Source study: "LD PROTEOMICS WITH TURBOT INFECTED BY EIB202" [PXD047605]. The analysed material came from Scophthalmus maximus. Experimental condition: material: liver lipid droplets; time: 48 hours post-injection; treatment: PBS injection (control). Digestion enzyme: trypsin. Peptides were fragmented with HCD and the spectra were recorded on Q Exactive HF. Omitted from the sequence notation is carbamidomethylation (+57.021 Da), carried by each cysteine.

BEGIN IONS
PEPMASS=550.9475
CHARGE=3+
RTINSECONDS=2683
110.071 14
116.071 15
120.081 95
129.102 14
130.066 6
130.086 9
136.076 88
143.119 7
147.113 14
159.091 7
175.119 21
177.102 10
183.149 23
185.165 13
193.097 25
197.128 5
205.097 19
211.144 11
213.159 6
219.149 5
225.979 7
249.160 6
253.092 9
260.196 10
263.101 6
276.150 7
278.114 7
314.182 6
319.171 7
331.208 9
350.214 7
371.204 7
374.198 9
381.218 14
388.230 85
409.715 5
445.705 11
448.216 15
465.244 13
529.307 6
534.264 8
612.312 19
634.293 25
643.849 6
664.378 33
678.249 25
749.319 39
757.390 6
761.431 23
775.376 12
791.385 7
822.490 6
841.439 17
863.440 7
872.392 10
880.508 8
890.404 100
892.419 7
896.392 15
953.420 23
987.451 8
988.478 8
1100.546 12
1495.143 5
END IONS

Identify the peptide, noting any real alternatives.
VIHDFYDPLYGGVR
Posterior probability: 99%

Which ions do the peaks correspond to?
175.119  y1
331.208  y3
388.230  y4
276.150  y5++
664.378  y6
761.431  y7
381.218  y7++
213.159  b2
350.214  b3
465.244  b4
612.312  b5
775.376  b6
890.404  b7
445.705  b7++
987.451  b8
1100.546  b9
314.182  y3-NH3
371.204  y4-NH3
534.264  y5-NH3
872.392  b7-H2O
185.165  a2
183.149  int. PL-CO
211.144  int. PL
253.092  int. HD
263.101  int. DF
278.114  int. YGG
110.071  immonium H
120.081  immonium F
136.076  immonium Y
Probable second peptide in the scan: FGFDWESGR, 2+, precursor 550.75. Ions: b2 205.097, y3 319.171, y4 448.216, y5 634.293, y6 749.319, y7 896.392